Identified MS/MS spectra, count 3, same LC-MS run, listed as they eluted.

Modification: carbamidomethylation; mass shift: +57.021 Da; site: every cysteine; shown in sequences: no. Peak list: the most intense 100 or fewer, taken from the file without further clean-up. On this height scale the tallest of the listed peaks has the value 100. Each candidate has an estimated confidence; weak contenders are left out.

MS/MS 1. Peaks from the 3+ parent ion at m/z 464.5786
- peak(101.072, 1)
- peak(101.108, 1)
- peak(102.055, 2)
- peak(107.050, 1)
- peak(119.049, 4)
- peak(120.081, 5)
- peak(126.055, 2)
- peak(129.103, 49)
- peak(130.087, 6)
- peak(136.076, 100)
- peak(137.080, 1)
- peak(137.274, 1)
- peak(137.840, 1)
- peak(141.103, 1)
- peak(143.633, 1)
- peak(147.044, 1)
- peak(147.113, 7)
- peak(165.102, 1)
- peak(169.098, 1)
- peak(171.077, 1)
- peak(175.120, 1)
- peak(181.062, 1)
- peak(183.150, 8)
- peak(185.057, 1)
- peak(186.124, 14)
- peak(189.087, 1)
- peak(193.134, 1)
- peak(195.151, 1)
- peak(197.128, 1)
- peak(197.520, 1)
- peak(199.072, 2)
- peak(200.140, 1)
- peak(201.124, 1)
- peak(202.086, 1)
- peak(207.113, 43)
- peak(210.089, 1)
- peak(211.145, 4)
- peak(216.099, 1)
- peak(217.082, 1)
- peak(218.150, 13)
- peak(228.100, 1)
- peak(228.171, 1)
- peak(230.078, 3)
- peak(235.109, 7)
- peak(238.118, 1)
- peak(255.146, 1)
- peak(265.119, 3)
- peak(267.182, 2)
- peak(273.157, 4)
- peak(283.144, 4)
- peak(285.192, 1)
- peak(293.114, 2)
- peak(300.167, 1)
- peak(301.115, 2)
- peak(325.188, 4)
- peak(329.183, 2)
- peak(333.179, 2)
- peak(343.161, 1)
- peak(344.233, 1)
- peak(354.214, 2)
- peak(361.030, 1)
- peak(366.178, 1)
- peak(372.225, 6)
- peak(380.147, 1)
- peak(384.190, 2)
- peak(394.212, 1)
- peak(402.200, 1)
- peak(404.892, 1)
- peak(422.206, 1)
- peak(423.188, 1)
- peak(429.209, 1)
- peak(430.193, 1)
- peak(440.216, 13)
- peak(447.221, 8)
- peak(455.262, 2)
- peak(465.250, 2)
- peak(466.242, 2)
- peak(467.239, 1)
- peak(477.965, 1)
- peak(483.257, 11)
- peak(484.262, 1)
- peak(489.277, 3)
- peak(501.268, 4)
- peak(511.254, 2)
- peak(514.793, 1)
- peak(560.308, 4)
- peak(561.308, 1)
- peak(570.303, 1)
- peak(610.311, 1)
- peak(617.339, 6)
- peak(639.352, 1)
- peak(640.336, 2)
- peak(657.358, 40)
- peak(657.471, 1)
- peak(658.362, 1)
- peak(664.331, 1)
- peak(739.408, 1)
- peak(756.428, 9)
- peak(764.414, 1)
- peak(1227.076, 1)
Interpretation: AYESGKVPLNDAK - confident, 99%
Precursor mass error: +3.4 ppm
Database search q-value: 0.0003
Protein match: Probable sugar-binding periplasmic protein (HMPREF9195_00152, A0AA87NSF0)
Residues: 215-227
Stretches of unproven order: A1-Y2, S4-K6
Peaks accounted for:
147.11,y1
218.15,y2
333.18,y3
447.22,y4
560.31,y5
657.36,y6
329.18,y6^2+
756.43,y7
514.79,y10^2+
235.11,b2
129.10,y1-18
130.09,y1-17
200.14,y2-18
201.12,y2-17
429.21,y4-18
430.19,y4-17
639.35,y6-18
640.34,y6-17
739.41,y7-17
570.30,y11-18^2+
207.11,a2
183.15,int PL-28
186.12,int GK
189.09,int ES-28
197.13,int VP
199.07,int ES-18
211.15,int PL
217.08,int ES
228.17,int KV
230.08,int ND
255.15,int SGK-18
265.12,int YE-28
273.16,int SGK
285.19,int GKV
293.11,int YE
301.12,int NDA
325.19,int PLN
343.16,int LND
372.23,int SGKV
380.15,int YES
402.20,int ESGK
440.22,int PLND
511.25,int PLNDA
101.11,imm K
102.06,imm E
136.08,imm Y
137.08,imm Y 13C
561.31,y5 13C
658.36,y6 13C

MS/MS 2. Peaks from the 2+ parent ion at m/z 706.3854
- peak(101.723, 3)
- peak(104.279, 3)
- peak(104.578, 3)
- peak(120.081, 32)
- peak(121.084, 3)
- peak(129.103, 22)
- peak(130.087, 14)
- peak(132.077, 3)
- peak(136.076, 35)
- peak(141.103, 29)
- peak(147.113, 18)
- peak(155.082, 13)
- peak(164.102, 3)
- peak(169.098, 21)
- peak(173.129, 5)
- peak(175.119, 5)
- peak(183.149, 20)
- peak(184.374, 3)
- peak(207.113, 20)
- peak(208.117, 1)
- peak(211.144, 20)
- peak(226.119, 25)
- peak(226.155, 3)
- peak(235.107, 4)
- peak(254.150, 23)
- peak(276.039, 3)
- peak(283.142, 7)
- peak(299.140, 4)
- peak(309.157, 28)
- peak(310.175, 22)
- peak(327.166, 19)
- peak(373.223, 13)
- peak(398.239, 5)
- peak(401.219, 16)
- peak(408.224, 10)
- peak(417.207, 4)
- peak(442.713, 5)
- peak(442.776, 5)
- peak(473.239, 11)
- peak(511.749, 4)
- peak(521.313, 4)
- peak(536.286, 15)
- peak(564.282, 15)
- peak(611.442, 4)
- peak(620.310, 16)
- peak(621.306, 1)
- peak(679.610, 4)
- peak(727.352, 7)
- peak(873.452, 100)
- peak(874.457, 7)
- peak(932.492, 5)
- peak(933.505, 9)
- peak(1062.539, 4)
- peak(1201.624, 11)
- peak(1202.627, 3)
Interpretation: LPAGTVPGVFYYK - confident, 99%
Precursor mass error: +1.1 ppm
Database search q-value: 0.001
Protein match: Extracellular solute-binding protein (HMPREF9195_02353, A0AA87TFF8)
Residues: 199-211
Stretches of unproven order: L1-P2, A3-V6, P7-V9
Peaks accounted for:
147.11,y1
310.18,y2
473.24,y3
620.31,y4
873.45,y7
1201.62,y11
211.14,b2
129.10,y1-18
130.09,y1-17
521.31,b6-18
183.15,a2
141.10,int PA-28
155.08,int PG
169.10,int PA
226.12,int PAG
254.15,int VPG
327.17,int PAGT
401.22,int PGVF
564.28,int PGVFY
120.08,imm F
136.08,imm Y
121.08,imm F 13C
874.46,y7 13C
1202.63,y11 13C

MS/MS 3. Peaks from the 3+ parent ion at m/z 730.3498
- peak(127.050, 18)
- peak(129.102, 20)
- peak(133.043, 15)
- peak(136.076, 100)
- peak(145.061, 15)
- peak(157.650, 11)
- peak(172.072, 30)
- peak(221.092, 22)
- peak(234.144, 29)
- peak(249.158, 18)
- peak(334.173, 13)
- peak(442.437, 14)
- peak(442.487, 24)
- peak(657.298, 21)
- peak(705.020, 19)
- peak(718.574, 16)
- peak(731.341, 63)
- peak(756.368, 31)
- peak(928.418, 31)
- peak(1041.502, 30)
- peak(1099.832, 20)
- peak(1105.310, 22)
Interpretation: NGDGVLGYVLCIGDVGHNDSK - fairly confident, 90%
Precursor mass error: +2.6 ppm
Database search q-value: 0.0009
Protein match: Glucose/galactose-binding lipoprotein (HMPREF9195_01199, A0AA87NS62)
Residues: 98-118
Stretches of unproven order: N1-G2, D3-C11, G13-D14, G16-D19, S20-K21
Peaks accounted for:
234.14,y2
657.30,y6
756.37,y7
928.42,y9
1041.50,y10
172.07,b2
129.10,y1-18
221.09,int GY
133.04,imm C(cam)
136.08,imm Y

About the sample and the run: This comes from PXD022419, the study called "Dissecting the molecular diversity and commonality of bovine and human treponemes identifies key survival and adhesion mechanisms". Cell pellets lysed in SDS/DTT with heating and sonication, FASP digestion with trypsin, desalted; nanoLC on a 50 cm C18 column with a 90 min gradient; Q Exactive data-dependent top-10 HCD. Sample conditions: material: cell pellet. Digested with trypsin. The measurements were made on Q Exactive.